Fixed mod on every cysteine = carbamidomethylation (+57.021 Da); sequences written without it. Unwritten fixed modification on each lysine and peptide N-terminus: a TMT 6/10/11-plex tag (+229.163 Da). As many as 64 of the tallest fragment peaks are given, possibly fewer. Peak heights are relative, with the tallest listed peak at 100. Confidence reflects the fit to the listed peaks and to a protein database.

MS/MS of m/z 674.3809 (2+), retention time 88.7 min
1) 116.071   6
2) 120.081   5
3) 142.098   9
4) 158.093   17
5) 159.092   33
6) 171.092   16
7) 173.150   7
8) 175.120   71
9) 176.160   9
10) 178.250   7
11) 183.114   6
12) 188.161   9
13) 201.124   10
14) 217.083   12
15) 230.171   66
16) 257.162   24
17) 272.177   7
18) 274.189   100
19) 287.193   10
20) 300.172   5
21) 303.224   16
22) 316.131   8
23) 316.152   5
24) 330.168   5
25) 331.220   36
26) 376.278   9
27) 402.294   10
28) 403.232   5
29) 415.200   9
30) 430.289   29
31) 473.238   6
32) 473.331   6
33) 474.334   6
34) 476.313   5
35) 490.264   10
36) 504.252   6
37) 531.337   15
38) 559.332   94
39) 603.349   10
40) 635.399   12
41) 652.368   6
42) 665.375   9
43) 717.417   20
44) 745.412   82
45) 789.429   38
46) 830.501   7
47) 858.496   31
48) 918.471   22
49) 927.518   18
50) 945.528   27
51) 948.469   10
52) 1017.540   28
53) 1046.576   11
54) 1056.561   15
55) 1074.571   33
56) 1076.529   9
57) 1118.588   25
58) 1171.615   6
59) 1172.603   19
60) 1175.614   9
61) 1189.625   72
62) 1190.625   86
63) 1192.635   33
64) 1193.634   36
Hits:
1. TVEWISEVR 99%
Elemental formula: C58[13C]4H99N14[15N]O18
Calculated mass: 1346.7397 Da
Precursor mass error: +5.6 ppm
Matched intensity: 69%
Protein: 4-hydroxy-tetrahydrodipicolinate reductase (dapB, B8FQZ3)
Residues the ladder does not order: none
What each peak is: 158.093 y1-NH3+ | 159.092 imm W | 175.120 y1+ | 183.114 internal IS-H2O | 201.124 internal IS | 217.083 internal SE | 230.171 tag ion | 257.162 y2-NH3+ | 272.177 internal WI-CO | 274.189 y2+ | 300.172 internal WI | 303.224 a1+ | 316.131 internal EW | 316.152 internal SEV | 330.168 internal ISE | 331.220 b1+ | 402.294 a2+ | 403.232 y3+ | 415.200 internal VEW | 430.289 b2+ | 473.238 y4-NH3+ | 490.264 y4+ | 531.337 a3+ | 559.332 b3+ | 603.349 y5+ | 665.375 p-H2O++ | 717.417 a4+ | 745.412 b4+ | 789.429 y6+ | 830.501 a5+ | 858.496 b5+ | 918.471 y7+ | 927.518 b6-H2O+ | 945.528 b6+ | 1017.540 y8+ | 1046.576 a7+ | 1056.561 b7-H2O+ | 1074.571 b7+

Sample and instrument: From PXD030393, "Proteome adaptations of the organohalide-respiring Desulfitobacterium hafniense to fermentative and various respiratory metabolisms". Organism(s): Desulfitobacterium hafniense DCB-2. Sample conditions: strain: DCB-2; material: cells; extract: OFF-Gel peptide fraction; fraction: 02. The proteins had been digested by trypsin. Mass spectrometer: Orbitrap Fusion Lumos. Fragmentation method: HCD.